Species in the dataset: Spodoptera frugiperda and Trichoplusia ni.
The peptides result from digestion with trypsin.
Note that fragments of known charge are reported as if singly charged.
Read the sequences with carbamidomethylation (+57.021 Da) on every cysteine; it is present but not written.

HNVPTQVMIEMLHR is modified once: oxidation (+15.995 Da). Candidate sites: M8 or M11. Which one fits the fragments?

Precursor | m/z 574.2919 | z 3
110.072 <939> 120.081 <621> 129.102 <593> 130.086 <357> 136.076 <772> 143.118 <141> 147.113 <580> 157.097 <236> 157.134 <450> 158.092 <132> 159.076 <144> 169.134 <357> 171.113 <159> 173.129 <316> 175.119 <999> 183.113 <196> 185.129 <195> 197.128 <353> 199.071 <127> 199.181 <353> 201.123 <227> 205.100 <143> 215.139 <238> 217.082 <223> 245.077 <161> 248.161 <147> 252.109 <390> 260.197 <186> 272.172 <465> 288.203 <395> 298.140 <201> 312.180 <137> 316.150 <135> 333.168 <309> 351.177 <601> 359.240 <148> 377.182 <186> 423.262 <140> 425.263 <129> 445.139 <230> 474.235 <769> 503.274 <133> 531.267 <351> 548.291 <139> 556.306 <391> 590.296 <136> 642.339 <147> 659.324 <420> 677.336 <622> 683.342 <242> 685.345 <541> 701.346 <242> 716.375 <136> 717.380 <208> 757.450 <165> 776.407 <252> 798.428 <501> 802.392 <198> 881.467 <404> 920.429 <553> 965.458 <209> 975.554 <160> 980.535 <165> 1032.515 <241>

The modification is on M8: HNVPTQVM[+15.9949]IEMLHR. Checked against y4 at 556.306, y5 at 685.345 and y6 at 798.428: M8 fits, no fit for M11.

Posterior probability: 0.99
Fragment ions: y1 = 175.119; immonium H = 110.072; b6 = 677.336; b3 = 351.177; y5 = 685.345; y6 = 798.428; b6-H2O = 659.324; y7-CH4SO = 881.467; y4 = 556.306; b2 = 252.109; b5-H2O = 531.267; b3-H2O = 333.168; b7 = 776.407; y8-CH4SO = 980.535; y2 = 312.180; y1-NH3 = 158.092; y3 = 425.263